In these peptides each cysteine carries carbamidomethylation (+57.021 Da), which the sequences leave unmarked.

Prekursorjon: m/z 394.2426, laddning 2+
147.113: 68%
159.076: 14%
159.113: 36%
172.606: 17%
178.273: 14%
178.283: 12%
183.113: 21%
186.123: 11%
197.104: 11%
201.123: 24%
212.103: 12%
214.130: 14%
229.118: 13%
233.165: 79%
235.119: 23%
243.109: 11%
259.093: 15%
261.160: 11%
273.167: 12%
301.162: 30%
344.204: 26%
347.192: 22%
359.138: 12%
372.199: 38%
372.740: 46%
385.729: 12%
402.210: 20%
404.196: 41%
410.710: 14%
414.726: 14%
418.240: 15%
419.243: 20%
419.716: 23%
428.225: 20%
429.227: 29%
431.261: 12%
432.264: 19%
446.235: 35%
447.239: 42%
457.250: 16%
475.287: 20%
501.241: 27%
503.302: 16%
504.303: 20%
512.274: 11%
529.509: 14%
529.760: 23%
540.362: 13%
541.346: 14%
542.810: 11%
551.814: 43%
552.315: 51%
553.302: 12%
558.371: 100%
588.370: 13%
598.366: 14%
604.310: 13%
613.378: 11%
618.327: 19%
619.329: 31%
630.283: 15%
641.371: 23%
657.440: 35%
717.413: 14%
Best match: [Carbamyl]-SVARIAK
ID confidence: fairly confident, 85%
Modified residues: carbamylation on the N-terminus; Calculated monoisotopic mass: 786.4712 Da; Precursor error: -0.7 ppm; Matched intensity: 21%; Order not shown by the fragments: A3-R4, I5-A6
Annotation:
mz,ion
147.113,y1
558.371,y5
657.440,y6
457.250,b4
641.371,b6
201.123,y2-17
541.346,y5-17
212.103,b2-18
613.378,a6
385.729,parent-17(2+)

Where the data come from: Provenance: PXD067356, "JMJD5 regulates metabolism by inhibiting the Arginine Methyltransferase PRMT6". Organisms in this study: Homo sapiens and Mus musculus. Recorded for this sample: genotype: JMJD5 wild type. The sample was digested using trypsin. Spectra were acquired by HCD fragmentation; the instrument was Orbitrap Fusion Lumos.